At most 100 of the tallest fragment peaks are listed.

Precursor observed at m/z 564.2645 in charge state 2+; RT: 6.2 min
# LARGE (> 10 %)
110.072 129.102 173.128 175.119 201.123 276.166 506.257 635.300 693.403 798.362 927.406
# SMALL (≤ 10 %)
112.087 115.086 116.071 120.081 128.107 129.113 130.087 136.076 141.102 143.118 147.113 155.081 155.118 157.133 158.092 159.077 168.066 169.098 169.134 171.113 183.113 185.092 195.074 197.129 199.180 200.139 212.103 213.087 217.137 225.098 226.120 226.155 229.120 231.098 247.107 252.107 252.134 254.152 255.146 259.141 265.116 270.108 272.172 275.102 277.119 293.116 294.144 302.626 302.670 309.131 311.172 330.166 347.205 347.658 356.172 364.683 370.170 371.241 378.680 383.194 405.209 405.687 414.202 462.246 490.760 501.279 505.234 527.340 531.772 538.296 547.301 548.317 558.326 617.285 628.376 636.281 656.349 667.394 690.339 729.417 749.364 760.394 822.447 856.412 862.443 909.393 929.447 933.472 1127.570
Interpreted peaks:
175.119	y1 +R
276.166	y2 +T
405.209	y3 +E
506.257	y4 +T
635.300	y5 +E
798.362	y6 +Y
927.406	y7 +E
201.123	b2 +TV
330.166	b3 +E
158.092	y1-NH3
259.141	y2-NH3
617.285	y5-H2O
909.393	y7-H2O
183.113	b2-H2O
173.128	a2
213.087	internal ET-H2O
229.120	internal VE
231.098	internal ET
265.116	internal EY-CO
275.102	internal EY-H2O
293.116	internal EY
112.087	Imm-R-NH3
129.113	Imm-R
136.076	Imm-Y
Match: TVEYETETR (99%)
Molecular formula: C47H74N12O20
Monoisotopic mass: 1126.5142 Da
Precursor error: +0.2 ppm
Cleavages seen: 7 of 8
Protein: Elongation factor Tu (LOC100830133, I1IB68)
Position in protein: 129-137
Observed mass: 1126.514 Da
Residues the ladder does not order: T1-V2

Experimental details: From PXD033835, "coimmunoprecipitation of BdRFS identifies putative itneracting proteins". Sample source (organism): Brachypodium distachyon. The sample: material: leaf; health: healthy; extract: co-immunoprecipitation eluate, in-gel trypsin digest. The digesting enzyme was trypsin. Instrument: Q Exactive HF, HCD.